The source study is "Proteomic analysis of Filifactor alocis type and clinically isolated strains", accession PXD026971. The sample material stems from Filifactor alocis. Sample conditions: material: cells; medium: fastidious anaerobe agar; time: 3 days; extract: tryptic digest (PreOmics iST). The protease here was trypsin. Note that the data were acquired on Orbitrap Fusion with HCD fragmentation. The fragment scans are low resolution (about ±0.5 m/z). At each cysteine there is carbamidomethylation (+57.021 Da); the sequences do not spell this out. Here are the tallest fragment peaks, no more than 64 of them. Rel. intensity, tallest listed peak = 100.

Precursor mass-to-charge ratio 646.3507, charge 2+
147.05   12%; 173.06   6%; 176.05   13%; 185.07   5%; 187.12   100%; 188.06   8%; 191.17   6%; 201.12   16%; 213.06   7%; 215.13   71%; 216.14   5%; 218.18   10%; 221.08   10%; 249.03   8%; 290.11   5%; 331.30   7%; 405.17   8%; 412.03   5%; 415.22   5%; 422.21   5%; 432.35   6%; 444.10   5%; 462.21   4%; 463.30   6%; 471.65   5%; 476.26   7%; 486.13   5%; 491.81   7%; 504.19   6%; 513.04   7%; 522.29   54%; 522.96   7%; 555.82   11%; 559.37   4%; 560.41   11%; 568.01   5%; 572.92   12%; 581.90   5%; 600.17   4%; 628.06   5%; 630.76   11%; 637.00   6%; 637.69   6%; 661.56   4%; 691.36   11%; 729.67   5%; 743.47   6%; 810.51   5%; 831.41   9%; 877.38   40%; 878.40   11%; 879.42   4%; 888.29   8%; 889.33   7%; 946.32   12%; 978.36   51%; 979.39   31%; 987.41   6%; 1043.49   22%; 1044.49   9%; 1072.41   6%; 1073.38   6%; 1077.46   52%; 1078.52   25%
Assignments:
- 187.12: a(2)
- 215.13: b(2)
- 1077.46: y(11)
- 978.36: y(10)
- 877.38: y(9)
- 979.39: y(10) 13C
- 1078.52: y(11) 13C
- 201.12: y(2)-NH3
- 147.05: y(1)
- 560.41: y(6)
- 691.36: y(7)
- 878.40: y(9) 13C
- 218.18: y(2)
- 331.30: y(3)
- 432.35: y(4)
Peptide matches:
  TIVTGEMGATIAK [almost certain, 99%]
Molecular formula: C55H98N14O19S; Monoisotopic mass: 1290.6853 Da; Error: +1.2 ppm; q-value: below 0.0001; From protein: Phosphoglucomutase (HMPREF0389_00891, D6GQB6); Neutral mass: 1290.687 Da; Residues whose order the peaks leave open: T1-I2, G5-E6, G8-A9